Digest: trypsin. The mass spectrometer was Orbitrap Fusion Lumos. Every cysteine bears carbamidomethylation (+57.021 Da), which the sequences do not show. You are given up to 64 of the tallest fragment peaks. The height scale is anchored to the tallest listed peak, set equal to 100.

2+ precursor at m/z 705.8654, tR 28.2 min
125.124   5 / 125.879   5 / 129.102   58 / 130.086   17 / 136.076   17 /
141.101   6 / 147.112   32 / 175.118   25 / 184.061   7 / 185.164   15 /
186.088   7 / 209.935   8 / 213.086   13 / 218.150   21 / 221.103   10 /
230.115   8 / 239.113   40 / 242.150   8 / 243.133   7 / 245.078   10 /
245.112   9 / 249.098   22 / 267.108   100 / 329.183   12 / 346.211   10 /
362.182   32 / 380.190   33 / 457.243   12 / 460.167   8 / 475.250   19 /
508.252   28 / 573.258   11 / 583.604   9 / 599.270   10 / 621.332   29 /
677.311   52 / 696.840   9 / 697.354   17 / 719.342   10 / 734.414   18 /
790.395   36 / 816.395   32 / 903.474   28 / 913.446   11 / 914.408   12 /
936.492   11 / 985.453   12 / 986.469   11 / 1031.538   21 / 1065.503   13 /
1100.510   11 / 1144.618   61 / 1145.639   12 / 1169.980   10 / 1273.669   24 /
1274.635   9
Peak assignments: y1 +K at 147.112; y2 +A at 218.150; y3 +Q at 346.211; y4 +E at 475.250; y6 +SD at 677.311; y7 +I at 790.395; y8 +I at 903.474; y9 +Q at 1031.538; y10 +I at 1144.618; y11 +E at 1273.669; b2 +HE at 267.108; b3 +I at 380.190; b4 +Q at 508.252; b5 +I at 621.332; b6 +I at 734.414; b8 +SD at 936.492; b9 +E at 1065.503; y1-H2O at 129.102; y1-NH3 at 130.086; y3-NH3 at 329.183; y4-H2O at 457.243; y5-NH3 at 573.258; b2-H2O at 249.098; b3-H2O at 362.182; a2 at 239.113; precursor-NH3^2+ at 697.354; internal IQ at 242.150; internal EI at 243.133; internal DE at 245.078; internal SDEQ at 460.167
Peptide: HEIQIISDEQAK
P(correct): 99%
Mods: none
Calculated monoisotopic mass: 1409.7151 Da
Intensity explained: 73%
Precursor neutral mass: 1409.716 Da